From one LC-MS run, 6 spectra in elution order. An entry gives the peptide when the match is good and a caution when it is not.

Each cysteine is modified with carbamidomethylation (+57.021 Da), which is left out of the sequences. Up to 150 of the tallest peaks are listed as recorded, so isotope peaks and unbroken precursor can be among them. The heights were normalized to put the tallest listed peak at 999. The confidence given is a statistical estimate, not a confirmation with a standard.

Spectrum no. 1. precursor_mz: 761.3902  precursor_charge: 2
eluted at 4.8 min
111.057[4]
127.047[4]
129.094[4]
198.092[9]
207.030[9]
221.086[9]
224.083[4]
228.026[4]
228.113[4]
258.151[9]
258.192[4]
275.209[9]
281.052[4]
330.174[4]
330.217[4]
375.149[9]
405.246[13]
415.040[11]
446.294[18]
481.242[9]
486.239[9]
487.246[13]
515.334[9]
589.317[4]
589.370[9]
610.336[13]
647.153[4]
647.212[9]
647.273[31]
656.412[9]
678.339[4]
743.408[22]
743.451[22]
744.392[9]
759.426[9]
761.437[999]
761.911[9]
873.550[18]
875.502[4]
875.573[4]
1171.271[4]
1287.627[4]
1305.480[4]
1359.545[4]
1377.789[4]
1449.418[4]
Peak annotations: no assignments
Assignment: no confident match

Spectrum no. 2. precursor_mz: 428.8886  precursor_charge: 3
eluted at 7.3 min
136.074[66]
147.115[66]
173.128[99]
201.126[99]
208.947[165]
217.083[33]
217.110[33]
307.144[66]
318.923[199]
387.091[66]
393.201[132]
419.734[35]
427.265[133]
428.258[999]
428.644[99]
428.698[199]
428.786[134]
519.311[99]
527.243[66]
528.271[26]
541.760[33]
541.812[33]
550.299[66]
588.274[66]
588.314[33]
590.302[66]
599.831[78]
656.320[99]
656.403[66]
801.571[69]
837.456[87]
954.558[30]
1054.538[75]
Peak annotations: no assignments
Assignment: unassigned

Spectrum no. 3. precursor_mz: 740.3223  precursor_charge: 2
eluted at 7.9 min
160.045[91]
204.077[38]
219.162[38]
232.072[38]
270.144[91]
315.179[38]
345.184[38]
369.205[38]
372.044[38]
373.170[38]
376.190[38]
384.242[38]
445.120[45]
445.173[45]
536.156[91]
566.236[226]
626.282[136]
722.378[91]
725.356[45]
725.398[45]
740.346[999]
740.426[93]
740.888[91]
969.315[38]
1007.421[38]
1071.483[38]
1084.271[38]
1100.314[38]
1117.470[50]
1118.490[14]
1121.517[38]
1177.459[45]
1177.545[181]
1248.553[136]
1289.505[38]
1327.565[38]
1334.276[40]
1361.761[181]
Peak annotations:
* 1177.545 = y12+
* 1248.553 = y13+
* 232.072 = b2+
* 1117.470 = b12+
* 204.077 = a2+
Assignment: CAAGGGDNDSVISEK
Probability correct: 0.55

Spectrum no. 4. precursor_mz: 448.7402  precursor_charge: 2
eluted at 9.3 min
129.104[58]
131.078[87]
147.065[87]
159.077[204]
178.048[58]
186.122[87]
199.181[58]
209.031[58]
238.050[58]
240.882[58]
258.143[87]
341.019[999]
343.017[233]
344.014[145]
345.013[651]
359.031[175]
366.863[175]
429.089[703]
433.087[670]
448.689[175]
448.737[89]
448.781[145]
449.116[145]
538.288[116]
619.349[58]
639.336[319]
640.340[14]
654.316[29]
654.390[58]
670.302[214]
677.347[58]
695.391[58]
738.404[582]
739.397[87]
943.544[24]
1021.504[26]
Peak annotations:
* 538.288 = y4+
* 639.336 = y5+
* 738.404 = y6+
* 159.077 = b2+
* 258.143 = b3+
* 129.104 = y1-H2O+
* 448.737 = precursor++
* 640.340 = y5+ 13C
Assignment: SAVTEVYK
Probability correct: 0.70

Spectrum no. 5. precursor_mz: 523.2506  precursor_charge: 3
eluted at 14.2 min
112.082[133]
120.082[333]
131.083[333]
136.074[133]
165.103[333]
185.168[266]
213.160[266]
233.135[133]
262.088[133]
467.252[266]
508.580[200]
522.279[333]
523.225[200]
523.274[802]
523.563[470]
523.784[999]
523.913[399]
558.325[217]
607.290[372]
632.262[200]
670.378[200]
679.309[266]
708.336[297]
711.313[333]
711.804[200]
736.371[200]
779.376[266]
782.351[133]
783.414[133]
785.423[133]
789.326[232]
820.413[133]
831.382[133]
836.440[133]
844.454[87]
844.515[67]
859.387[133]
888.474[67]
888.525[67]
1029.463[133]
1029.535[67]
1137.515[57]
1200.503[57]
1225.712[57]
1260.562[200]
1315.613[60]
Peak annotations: no assignments
Assignment: no reliable match

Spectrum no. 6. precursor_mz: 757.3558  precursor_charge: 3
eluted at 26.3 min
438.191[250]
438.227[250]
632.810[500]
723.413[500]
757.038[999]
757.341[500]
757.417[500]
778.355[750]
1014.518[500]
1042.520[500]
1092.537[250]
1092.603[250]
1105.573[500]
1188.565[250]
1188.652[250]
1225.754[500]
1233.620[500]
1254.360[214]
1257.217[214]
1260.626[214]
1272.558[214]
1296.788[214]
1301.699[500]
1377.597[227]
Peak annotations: no assignments
Assignment: no peptide assigned

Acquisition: Schwanniomyces etchellsii was grown in freshwater-based (YPD) or seawater-based (SW-YPD) medium and sampled at different growth stages. Proteomes were compared to find molecular features behind its halotolerance. Sample details: organism: Schwanniomyces etchellsii; strain: CECT 11406; material: yeast cells. The enzyme used for digestion was trypsin. Which instrument? TripleTOF 6600+.